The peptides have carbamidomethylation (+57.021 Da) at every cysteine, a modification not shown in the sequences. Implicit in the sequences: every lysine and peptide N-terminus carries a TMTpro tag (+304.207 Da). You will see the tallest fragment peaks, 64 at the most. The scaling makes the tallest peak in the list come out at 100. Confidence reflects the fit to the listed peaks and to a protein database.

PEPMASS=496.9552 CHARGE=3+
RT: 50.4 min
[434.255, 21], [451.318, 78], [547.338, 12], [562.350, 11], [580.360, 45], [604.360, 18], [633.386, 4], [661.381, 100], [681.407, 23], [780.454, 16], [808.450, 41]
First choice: ELGGFTEK (99%)
Mods: only the fixed ones | Precursor error: -2.9 ppm | Explained intensity: 100% | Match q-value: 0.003 | Protein match: Translocator protein (TSPO, P30536) | Species: Homo sapiens | Residues whose order the peaks leave open: none
Peak identities:
* 661.381 = b4
* 451.318 = y1
* 580.360 = y2
* 808.450 = b5
* 681.407 = y3
* 434.255 = b1
* 604.360 = b3
* 780.454 = a5
* 547.338 = b2
* 562.350 = y2-H2O
* 633.386 = a4

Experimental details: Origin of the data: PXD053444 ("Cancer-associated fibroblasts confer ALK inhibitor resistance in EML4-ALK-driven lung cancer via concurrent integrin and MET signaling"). Organism: Homo sapiens. Recorded for this sample: run type: fraction series; extract: whole proteome (no phospho-enrichment); tmt channels: vehicle (DMSO) or ALK inhibitor (AL1), monoculture or coculture with fibroblasts, 4 replicates each; fraction: 14. Digestion: trypsin. Mass spectrometer used: Q Exactive.